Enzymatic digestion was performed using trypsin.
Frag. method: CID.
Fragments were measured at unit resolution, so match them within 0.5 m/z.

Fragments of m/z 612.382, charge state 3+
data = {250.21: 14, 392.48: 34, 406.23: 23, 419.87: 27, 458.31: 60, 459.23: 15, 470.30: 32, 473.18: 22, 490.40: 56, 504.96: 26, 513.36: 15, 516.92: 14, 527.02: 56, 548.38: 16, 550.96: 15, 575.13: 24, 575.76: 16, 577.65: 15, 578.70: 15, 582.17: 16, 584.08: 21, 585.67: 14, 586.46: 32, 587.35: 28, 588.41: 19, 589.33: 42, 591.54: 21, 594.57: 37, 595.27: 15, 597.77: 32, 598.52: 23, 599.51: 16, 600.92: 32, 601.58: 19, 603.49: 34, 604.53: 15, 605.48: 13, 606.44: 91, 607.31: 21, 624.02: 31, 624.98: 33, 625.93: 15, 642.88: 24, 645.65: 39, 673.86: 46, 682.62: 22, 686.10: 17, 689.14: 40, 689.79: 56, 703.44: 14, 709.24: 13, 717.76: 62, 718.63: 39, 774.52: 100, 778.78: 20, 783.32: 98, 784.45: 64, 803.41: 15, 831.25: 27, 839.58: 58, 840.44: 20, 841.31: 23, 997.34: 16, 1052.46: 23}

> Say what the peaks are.
458.31 = y4, 783.32 = y7, 392.48 = y7++, 250.21 = b2++, 419.87 = b5++, 470.30 = b6++, 527.02 = b7++, 575.76 = b8++, 624.98 = b9++, 689.79 = b10++, 717.76 = b11++, 774.52 = b12++, 831.25 = b13++, 606.44 = precursor-H2O+++, 459.23 = y4 M+1, 784.45 = y7 M+1

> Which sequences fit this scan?
1) [TMT6plex]-LRPLETLPVEGLIR | firm

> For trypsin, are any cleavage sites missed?
There are none.

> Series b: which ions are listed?
b2, b5, b6, b7, b8, b9, b10, b11, b12 and b13.

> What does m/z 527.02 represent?
That's b7++ at m/z 527.02, in other words the first 7 residues (LRPLETL), charge 2+.

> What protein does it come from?
Cytoplasmic dynein 1 heavy chain 1 (Dync1h1, Q9JHU4), residues 2808 to 2821.